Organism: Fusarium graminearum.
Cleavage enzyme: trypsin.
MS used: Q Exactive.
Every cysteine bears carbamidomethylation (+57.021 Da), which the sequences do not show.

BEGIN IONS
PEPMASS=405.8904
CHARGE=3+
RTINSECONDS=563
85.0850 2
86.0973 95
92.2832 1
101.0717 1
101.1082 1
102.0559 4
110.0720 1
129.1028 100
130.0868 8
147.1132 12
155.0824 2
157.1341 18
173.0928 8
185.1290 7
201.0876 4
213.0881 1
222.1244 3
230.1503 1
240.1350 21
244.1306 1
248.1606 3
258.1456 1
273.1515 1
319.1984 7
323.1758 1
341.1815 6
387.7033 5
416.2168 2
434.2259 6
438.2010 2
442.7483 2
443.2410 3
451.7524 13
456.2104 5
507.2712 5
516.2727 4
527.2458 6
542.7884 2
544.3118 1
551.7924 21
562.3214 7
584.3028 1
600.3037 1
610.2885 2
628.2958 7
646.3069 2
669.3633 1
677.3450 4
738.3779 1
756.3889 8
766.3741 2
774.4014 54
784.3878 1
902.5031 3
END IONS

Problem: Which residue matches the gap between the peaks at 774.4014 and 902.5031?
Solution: For a gap of 128.1017, the match is lysine (K), with residue mass 128.0950.

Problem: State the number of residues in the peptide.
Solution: 11 residues in total.

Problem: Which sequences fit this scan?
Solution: LAEKPDKDATK (prob. 99%)

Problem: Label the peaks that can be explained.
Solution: y1-H2O = 129.10; imm L/I = 86.10; y7 = 774.40; y10++ = 551.79; EK-H2O internal = 240.14; a2 = 157.13; y8++ = 451.75; y1 = 147.11; y1-NH3 = 130.09; AT internal = 173.09; y7-H2O = 756.39; b2 = 185.13; y3 = 319.20; y5 = 562.32; PDKDAT internal = 628.30; y4 = 434.23; KPD internal = 341.18; PDKDA internal = 527.25; PDKD internal = 456.21; y7++ = 387.70; y9-H2O++ = 507.27; y6 = 677.35; y9++ = 516.27; AE internal = 201.09; imm E = 102.06; y8 = 902.50; y8-NH3++ = 443.24; y2 = 248.16; AT-H2O internal = 155.08; y8-H2O++ = 442.75; y10-H2O++ = 542.79; y4-H2O = 416.22; EK internal = 258.15; imm K = 101.11; PD internal = 213.09; y2-H2O = 230.15; DK internal = 244.13; y5-H2O = 544.31; y5-NH3++ = 273.15